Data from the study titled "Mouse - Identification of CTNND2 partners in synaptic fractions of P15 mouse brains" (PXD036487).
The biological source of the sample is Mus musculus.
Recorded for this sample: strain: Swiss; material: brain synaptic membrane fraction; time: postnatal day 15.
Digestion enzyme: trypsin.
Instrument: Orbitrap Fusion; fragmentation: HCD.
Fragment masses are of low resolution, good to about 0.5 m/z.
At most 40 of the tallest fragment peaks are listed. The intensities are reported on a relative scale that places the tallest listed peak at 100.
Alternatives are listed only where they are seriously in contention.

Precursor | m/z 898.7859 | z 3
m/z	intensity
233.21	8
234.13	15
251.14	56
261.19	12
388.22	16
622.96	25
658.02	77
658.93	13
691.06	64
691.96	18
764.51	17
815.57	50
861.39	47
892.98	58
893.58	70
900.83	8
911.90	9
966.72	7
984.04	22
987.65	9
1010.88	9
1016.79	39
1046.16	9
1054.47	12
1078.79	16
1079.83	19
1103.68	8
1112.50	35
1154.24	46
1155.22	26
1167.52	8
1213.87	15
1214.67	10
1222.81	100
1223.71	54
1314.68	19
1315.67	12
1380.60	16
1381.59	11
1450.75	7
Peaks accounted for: 1222.81 = y20++ | 893.58 = b15-H2O++ | 892.98 = parent-H2O+++ | 251.14 = b2 | 815.57 = y20+++ | 861.39 = y14++ or y21+++ | 1154.24 = y19++ | 1112.50 = b18++ or b9-NH3 | 622.96 = b10++ | 764.51 = b13++ | 388.22 = b3 | 1213.87 = y20-H2O++ | 234.13 = y2 | 1054.47 = y8 | 1167.52 = y9 | 233.21 = b2-H2O | 1450.75 = y12 | 966.72 = b16++
Call: LHHTQNLERDPSVLYQYQTHSK
Match confidence: 90%
Formula: C118H180N36O37
Theoretical neutral mass: 2693.3310 Da
Precursor error: +1.8 ppm
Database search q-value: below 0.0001
Source protein: Rho GTPase-activating protein 32 (Arhgap32, Q811P8)
Protein positions: 1993-2014
Measured neutral mass: 2693.336 Da